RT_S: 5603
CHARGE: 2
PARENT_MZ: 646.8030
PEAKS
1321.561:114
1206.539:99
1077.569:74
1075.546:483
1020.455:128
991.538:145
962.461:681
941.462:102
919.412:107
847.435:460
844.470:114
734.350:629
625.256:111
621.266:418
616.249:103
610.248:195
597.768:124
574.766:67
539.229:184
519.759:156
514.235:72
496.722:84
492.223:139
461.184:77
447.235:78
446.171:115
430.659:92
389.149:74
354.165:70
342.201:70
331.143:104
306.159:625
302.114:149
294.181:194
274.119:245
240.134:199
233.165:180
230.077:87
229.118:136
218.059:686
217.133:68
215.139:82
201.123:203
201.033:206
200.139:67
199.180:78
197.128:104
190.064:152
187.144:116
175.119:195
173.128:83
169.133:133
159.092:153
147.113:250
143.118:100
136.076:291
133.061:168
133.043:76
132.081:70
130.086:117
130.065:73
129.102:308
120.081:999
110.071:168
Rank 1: GC[Carbamidomethyl]LDLLEADMR (0.99)
Molecular formula: C52H89N15O19S2 | Calculated mass: 1291.5901 Da | Mass error: +1.1 ppm | Intensity explained: 40% | Cleavages seen: 8 of 10 | Protein: Regulator of G-protein signaling 9-binding protein (RGS9BP, Q8MJG0) | Location: 84-94 | Specificity: one end was not made by the enzyme | Order not fixed by the main ion series: G1-C2, A8-D9
Fragment annotation:
ion	m/z
y1	175.119
y2	306.159
y4	492.223
y5	621.266
y6	734.350
y7	847.435
y8	962.461
y9	1075.546
b2	218.059
b3	331.143
b4	446.171
a2	190.064
internal-LDL	342.201
internal-C[Carbamidomethyl]LD	389.149
imm C(cam)	133.043

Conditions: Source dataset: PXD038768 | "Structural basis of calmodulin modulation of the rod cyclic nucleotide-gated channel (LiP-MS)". The specimen is from Bos taurus. The sample: material: rod outer segment membranes. The peptides result from digestion with trypsin. The instrument in this experiment was Orbitrap Exploris 480; ions were fragmented by HCD.